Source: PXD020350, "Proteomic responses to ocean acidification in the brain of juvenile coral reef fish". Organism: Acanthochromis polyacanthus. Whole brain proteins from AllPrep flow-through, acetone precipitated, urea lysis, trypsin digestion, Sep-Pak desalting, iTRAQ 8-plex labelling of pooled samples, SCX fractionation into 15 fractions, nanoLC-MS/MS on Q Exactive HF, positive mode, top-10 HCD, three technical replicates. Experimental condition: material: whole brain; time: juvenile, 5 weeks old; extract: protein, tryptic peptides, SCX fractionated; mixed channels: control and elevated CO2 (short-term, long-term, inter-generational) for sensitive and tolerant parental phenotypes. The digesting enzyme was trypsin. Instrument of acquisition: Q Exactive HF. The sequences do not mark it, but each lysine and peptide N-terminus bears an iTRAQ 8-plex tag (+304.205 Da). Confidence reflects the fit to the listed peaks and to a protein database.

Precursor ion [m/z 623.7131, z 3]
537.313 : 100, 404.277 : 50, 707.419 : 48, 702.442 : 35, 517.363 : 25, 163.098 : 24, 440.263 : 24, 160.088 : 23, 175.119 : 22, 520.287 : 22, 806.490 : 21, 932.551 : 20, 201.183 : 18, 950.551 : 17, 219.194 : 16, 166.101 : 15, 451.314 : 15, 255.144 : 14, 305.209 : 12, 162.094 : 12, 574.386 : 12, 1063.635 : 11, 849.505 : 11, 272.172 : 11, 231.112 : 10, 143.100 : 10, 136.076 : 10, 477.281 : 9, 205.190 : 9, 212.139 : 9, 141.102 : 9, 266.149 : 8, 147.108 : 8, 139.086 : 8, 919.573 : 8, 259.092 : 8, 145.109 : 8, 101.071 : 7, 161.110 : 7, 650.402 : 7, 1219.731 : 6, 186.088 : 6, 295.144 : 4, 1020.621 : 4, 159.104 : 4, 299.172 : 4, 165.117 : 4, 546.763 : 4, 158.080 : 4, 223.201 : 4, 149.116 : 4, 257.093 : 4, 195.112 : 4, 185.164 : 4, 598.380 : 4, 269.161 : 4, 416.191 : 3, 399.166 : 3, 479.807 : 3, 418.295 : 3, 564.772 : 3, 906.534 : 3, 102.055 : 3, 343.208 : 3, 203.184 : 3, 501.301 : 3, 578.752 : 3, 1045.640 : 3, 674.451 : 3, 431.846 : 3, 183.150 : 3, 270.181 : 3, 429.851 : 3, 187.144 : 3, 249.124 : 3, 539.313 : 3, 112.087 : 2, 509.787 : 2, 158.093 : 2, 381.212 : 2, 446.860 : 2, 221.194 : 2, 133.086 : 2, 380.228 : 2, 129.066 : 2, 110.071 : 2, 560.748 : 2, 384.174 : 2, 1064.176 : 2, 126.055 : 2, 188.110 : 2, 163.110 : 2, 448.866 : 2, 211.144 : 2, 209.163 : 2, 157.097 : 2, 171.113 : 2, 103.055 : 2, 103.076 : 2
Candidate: VLGQFTLVGIPPAPR [near certain, 99%]
Formula: C81[13C]7H145N22[15N]O21; Precursor error: -0.8 ppm; Intensity explained: 61%; Backbone bonds with an ion: 14 of 14; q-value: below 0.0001; From protein: Heat shock protein 9 (A0A3Q1F587); Precursor neutral mass: 1868.117 Da
Annotated peaks: 101.07 -> immonium Q, 112.09 -> immonium R-NH3, 157.10 -> int(VG), 158.09 -> y1-NH3, 171.11 -> int(LG), 175.12 -> y1, 183.15 -> int(IP-CO), 186.09 -> int(GQ), 195.11 -> int(PP), 211.14 -> int(IP), 231.11 -> int(FT-H2O), 249.12 -> int(FT), 255.14 -> y2-NH3, 266.15 -> int(PPA), 269.16 -> y5++, 270.18 -> int(LVG), 272.17 -> y2, 299.17 -> int(LGQ), 343.21 -> y3, 404.28 -> b1, 440.26 -> y4, 517.36 -> b2, 520.29 -> y5-NH3, 537.31 -> y5, 574.39 -> b3, 650.40 -> y6, 674.45 -> a4, 702.44 -> b4, 707.42 -> y7, 806.49 -> y8, 849.51 -> b5, 919.57 -> y9, 932.55 -> b6-H2O, 950.55 -> b6, 1020.62 -> y10, 1045.64 -> b7-H2O, 1063.64 -> b7, 1219.73 -> b9